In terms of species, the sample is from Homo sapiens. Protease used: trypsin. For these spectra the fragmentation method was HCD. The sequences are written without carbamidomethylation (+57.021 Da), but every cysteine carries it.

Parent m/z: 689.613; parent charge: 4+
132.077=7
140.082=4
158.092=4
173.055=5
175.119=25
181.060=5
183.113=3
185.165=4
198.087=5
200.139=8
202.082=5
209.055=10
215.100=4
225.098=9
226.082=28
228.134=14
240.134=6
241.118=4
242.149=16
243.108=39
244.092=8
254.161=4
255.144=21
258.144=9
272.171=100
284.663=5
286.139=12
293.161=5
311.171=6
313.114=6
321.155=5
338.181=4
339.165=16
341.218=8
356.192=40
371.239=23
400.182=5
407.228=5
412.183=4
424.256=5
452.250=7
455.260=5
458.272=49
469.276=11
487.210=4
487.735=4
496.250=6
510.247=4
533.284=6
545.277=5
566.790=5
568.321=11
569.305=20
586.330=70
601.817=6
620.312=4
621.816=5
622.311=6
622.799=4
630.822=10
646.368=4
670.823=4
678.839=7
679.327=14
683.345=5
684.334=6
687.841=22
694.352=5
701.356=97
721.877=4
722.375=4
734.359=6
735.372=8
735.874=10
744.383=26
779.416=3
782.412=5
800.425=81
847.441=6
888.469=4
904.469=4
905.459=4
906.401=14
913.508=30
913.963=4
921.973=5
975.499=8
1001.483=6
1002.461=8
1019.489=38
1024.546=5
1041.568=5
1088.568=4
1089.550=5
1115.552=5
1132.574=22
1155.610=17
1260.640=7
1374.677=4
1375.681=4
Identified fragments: y1-NH3 at 158.09, b2 at 173.06, y1 at 175.12, int. LN-CO at 200.14, int. NS at 202.08, int. VD at 215.10, int. LN at 228.13, int. IQ at 242.15, int. QN at 243.11, int. DQ at 244.09, y2-H2O at 254.16, y2-NH3 at 255.14, a3 at 258.14, y2 at 272.17, y5-H2O++ at 284.66, b3 at 286.14, int. NLI at 341.22, int. IQN at 356.19, y3 at 371.24, b4 at 400.18, int. NLIN at 455.26, y4 at 458.27, int. IIQN at 469.28, b5 at 487.21, b10++ at 510.25, int. PNHAI at 533.28, b11++ at 566.79, y5-H2O at 568.32, y5-NH3 at 569.31, y5 at 586.33, b12-H2O++ at 621.82, b12-NH3++ at 622.31, b12++ at 630.82, int. PNHAII at 646.37, b13-H2O++ at 678.84, b13-NH3++ at 679.33, y6-H2O at 683.35, y6-NH3 at 684.33, b13++ at 687.84, y6 at 701.36, b14-H2O++ at 735.37, b14-NH3++ at 735.87, b14++ at 744.38, y7-H2O at 782.41, y7 at 800.43, b9 at 906.40, y8 at 913.51, b17++ at 921.97, b10-H2O at 1001.48, b10-NH3 at 1002.46, b10 at 1019.49, y9-NH3 at 1024.55, y9 at 1041.57, b11-NH3 at 1115.55, b11 at 1132.57, y10 at 1155.61, b12 at 1260.64, b13 at 1374.68, b13 13C at 1375.68
Match: DGLNSPNHAIIQNLINQLVDQSVPR
Match confidence: high, 99%
Theoretical neutral mass: 2754.4413 Da
Intensity explained: 81%
Bond coverage: 20 of 24
Protein: Bone morphogenetic protein 15 (BMP15, O95972)
Organism: Homo sapiens
Measured neutral mass: 2754.423 Da